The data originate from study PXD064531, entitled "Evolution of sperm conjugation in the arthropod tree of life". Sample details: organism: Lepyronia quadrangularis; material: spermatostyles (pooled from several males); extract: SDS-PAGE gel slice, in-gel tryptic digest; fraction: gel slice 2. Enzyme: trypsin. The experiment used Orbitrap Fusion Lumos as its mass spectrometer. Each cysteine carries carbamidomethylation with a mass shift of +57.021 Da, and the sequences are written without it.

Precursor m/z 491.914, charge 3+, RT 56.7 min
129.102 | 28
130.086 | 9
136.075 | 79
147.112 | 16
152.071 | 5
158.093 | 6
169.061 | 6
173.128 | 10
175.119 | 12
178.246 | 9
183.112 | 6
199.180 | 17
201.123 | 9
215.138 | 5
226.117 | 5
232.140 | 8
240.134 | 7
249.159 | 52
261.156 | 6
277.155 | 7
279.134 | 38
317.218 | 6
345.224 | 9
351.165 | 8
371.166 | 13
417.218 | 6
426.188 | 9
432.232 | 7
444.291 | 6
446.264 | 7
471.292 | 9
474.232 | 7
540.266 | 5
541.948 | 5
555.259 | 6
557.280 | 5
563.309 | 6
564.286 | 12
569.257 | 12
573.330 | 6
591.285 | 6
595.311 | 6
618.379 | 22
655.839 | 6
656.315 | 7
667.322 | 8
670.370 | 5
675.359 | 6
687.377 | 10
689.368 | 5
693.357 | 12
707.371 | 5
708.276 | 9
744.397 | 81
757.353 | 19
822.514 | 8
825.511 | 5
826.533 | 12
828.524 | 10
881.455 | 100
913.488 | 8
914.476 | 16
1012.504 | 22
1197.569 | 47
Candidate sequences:
#1 YIANMHGNEVLGR (99%)
PTMs: none
Formula: C63H100N20O19S
Theoretical neutral mass: 1472.7194 Da
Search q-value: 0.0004
Protein: Peptidase M14 domain-containing protein (g.25045, A0A1B6FQI7)
Observed mass: 1472.720 Da
Residues the ladder does not order: A3-N4
Annotated peaks:
175.119	y1
232.140	y2
345.224	y3
444.291	y4
573.330	y5
687.377	y6
744.397	y7
881.455	y8
1012.504	y9
1197.569	y11
655.839	y12 2+
277.155	b2
158.093	y1-NH3
555.259	y10-NH3 2+
249.159	a2
136.075	Imm-Y